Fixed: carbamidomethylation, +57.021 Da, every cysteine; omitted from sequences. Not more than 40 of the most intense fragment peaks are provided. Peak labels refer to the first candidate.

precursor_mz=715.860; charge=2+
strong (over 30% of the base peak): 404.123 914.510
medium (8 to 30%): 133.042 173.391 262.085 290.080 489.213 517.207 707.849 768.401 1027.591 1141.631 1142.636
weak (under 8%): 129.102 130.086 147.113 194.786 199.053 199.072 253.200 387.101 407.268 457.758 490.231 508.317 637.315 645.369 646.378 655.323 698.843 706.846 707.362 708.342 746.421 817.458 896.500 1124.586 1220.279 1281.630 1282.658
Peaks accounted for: 914.51 is y8 | 404.12 is b3 | 290.08 is b2 | 1142.64 is y10 M+1 | 1141.63 is y10 | 517.21 is b4 | 133.04 is a1 | 262.09 is a2 | 489.21 is a4 | 1027.59 is y9 | 896.50 is y8-H2O | 746.42 is y6 | 508.32 is y4 | 817.46 is y7 | 655.32 is int(PATHTF) | 457.76 is y8++ | 147.11 is y1 | 130.09 is y1-NH3 | 706.85 is p-H2O++ | 387.10 is b3-NH3 | 407.27 is y3 | 645.37 is y5 | 129.10 is y1-H2O
Likeliest peptide: CENLPATHTFLK
ID confidence: 0.99
PTMs: only the fixed ones
Molecular formula: C63H99N17O19S
Monoisotopic mass: 1429.7024 Da
Explained intensity: 78%
Bonds covered: 9 of 11
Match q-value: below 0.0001
From protein: maltose alpha-D-glucosyltransferase (treS, A0A0D8FYM6)
Species: Ferrimicrobium acidiphilum
Neutral mass: 1429.705 Da

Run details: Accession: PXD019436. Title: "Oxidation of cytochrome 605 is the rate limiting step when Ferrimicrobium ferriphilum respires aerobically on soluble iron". The sample derives from Ferrimicrobium acidiphilum DSM 19497. Proteins were proteolysed with trypsin. Fragmentation was carried out by HCD, with Orbitrap Fusion as the instrument.